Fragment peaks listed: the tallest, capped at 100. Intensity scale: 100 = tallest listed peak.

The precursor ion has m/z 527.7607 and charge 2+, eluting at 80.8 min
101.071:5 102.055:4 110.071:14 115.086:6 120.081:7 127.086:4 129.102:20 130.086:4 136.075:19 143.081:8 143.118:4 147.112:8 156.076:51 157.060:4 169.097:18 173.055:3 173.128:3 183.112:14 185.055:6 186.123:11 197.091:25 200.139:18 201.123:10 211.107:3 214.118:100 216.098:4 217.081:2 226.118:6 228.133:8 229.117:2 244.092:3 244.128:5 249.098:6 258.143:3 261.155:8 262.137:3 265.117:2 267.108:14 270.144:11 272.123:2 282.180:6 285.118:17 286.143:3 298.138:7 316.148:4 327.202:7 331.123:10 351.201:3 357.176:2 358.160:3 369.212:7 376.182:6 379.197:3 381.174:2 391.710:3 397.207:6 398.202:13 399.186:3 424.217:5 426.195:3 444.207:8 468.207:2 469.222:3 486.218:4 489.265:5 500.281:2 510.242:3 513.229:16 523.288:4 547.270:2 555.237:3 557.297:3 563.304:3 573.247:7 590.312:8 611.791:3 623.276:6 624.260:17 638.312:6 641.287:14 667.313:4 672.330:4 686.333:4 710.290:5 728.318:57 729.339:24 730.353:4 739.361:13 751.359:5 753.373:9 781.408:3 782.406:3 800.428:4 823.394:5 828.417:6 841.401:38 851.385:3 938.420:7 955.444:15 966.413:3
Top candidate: VNLSQDLEH [almost certain, 99%]
Modifications: none; Molecular formula: C44H71N13O17; Precursor error: -2.1 ppm; Share of listed intensity explained: 61%; Cleavages seen: 8 of 8; Precursor neutral mass: 1053.507 Da; Stretches of unproven order: none
Fragment ions: [(156.08, "y1"), (285.12, "y2"), (398.20, "y3"), (513.23, "y4"), (641.29, "y5"), (728.32, "y6"), (841.40, "y7"), (955.44, "y8"), (214.12, "b2"), (327.20, "b3"), (267.11, "y2-H2O"), (623.28, "y5-H2O"), (624.26, "y5-NH3"), (823.39, "y7-H2O"), (938.42, "y8-NH3"), (469.22, "y8-H2O(2+)"), (197.09, "b2-NH3"), (397.21, "b4-NH3"), (753.37, "b7-NH3"), (186.12, "a2"), (173.13, "internal-LS-CO"), (183.11, "internal-LS-H2O"), (200.14, "internal-NL-CO"), (201.12, "internal-LS"), (216.10, "internal-SQ"), (228.13, "internal-NL"), (229.12, "internal-DL"), (244.09, "internal-QD"), (331.12, "internal-SQD"), (357.18, "internal-QDL"), (358.16, "internal-DLE"), (444.21, "internal-LSQD"), (486.22, "internal-QDLE"), (101.07, "imm. Q"), (102.06, "imm. E"), (110.07, "imm. H")]

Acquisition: The specimen is from Homo sapiens. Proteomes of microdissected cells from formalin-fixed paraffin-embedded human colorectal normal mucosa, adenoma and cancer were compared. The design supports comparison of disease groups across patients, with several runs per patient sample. Conditions of this sample: material: colorectal tissue, microdissected cells (FFPE); clinical group: normal mucosa. Method used for fragmentation: HCD.